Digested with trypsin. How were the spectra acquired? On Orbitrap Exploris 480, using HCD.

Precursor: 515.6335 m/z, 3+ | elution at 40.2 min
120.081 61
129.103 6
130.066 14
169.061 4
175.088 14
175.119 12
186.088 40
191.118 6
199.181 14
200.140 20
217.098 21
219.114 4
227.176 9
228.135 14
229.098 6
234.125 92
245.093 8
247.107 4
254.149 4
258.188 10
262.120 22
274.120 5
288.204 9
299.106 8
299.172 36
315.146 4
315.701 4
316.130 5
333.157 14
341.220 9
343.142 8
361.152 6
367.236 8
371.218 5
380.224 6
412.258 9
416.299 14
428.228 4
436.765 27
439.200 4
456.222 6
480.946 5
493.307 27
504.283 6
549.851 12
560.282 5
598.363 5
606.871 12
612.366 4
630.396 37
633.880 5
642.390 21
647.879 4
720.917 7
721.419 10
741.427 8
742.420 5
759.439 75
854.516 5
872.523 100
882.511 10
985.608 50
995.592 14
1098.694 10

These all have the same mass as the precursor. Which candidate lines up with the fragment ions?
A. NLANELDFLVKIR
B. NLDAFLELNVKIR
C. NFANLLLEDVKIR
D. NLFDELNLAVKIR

The answer is C, NFANLLLEDVKIR. Count of matched b and y ions: 6 for A, 5 for B, 19 for C and 5 for D.

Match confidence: almost certain
Peak labels:
m/z 175.119: y1
m/z 288.204: y2
m/z 416.299: y3
m/z 258.188: y4^2
m/z 630.396: y5
m/z 315.701: y5^2
m/z 759.439: y6
m/z 380.224: y6^2
m/z 872.523: y7
m/z 436.765: y7^2
m/z 985.608: y8
m/z 493.307: y8^2
m/z 1098.694: y9
m/z 549.851: y9^2
m/z 606.871: y10^2
m/z 642.390: y11^2
m/z 262.120: b2
m/z 333.157: b3
m/z 560.282: b5
m/z 200.140: y3-17^2
m/z 741.427: y6-18
m/z 371.218: y6-18^2
m/z 854.516: y7-18
m/z 598.363: y10-17^2
m/z 633.880: y11-17^2
m/z 245.093: b2-17
m/z 315.146: b3-18
m/z 316.130: b3-17
m/z 234.125: a2
m/z 186.088: internal AN
m/z 191.118: internal FA-28
m/z 199.181: internal LL-28
m/z 219.114: internal FA
m/z 227.176: internal LL
m/z 228.135: internal NL
m/z 299.172: internal ANL
m/z 341.220: internal NLL
m/z 412.258: internal ANLL
m/z 120.081: imm. F